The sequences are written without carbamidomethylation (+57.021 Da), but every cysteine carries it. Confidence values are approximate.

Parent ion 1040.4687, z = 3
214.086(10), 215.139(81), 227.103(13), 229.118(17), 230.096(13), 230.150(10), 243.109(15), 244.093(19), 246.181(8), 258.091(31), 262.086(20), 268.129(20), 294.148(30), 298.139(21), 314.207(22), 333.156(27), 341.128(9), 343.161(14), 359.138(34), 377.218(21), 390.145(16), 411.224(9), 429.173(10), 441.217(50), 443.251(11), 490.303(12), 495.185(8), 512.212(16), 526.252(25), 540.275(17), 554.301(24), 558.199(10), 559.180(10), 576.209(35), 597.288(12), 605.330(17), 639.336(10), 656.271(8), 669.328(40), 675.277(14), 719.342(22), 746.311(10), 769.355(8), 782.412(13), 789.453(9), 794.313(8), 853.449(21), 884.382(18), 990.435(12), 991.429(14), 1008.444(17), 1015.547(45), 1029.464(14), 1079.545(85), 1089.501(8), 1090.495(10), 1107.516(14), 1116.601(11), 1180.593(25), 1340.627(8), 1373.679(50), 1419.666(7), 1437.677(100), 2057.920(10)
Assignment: TLVENGCYAVGEGANM(ox)PCTPEAIDIFM(ox)K
Probability: 0.99
Molecular formula: C132H207N33O46S4 | Calculated mass: 3118.3756 Da | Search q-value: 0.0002 | Protein match: Glutamate dehydrogenase (Cthe_0374, A3DCD3) | Location: 331-358 | Protein's organism: Acetivibrio thermocellus
Fragment annotation: 294.148: y2; 441.217: y3; 554.301: y4; 669.328: y5; 782.412: y6; 853.449: y7; 1079.545: y9; 540.275: y9++; 1180.593: y10; 1340.627: y11; 1437.677: y12; 719.342: y12++; 215.139: b2; 314.207: b3; 443.251: b4; 1008.444: b9; 1107.516: b10; 230.150: y2-CH4SO; 377.218: y3-CH4SO; 490.303: y4-CH4SO; 605.330: y5-CH4SO; 789.453: y7-CH4SO; 1015.547: y9-CH4SO; 1116.601: y10-CH4SO; 1373.679: y12-CH4SO; 1419.666: y12-H2O; 597.288: b6-NH3; 990.435: b9-H2O; 991.429: b9-NH3; 1089.501: b10-H2O; 1090.495: b10-NH3; 227.103: internal PE; 229.118: internal VE; 230.096: internal PC-CO; 243.109: internal GAN; 244.093: internal EN; 258.091: internal PC; 262.086: internal NM(ox); 298.139: internal PEA; 343.161: internal VEN; 359.138: internal NM(ox)P; 390.145: internal GANM(ox); 411.224: internal PEAI; 526.252: internal PEAID; 639.336: internal PEAIDI; 656.271: internal PCTPEA

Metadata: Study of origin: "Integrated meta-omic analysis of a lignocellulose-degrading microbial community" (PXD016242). Experimental condition: organism: SEM1b microbial consortium (Ruminiclostridium thermocellum, Coprothermobacter proteolyticus, Methanothermobacter thermautotrophicus and others); material: cells from culture; medium: spruce cellulose medium; time: 23 h. Digestion protease: trypsin. Instrument and fragmentation method: Q Exactive, HCD.